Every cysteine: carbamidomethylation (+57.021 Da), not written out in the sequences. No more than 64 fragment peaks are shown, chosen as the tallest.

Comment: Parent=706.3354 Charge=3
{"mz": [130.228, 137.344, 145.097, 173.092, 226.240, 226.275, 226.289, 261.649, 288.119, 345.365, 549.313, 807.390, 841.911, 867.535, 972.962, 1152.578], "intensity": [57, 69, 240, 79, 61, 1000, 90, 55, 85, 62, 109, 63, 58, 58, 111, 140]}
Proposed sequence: TADFADTDKGFADNVGIGFR (0.90)
Backbone bonds with an ion: 5 of 19
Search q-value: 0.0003
Protein match: Crossover junction endonuclease MUS81-like HHH domain-containing protein (CHLRE_09g388726v5, A0A2K3DDZ0)
Residues: 213-232
Protein's organism: Chlamydomonas reinhardtii
Order not shown by the fragments: T1-A2, A5-K9, G10-V15, G16-R20
Peak labels: 549.313 is y5; 1152.578 is y11; 841.911 is y16^2+; 972.962 is y18^2+; 173.092 is b2; 288.119 is b3; 145.097 is a2

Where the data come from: Species in the dataset: Synechocystis sp. PCC 6803 and Chlamydomonas reinhardtii. The proteins underwent trypsin digestion. Dissociation method: HCD.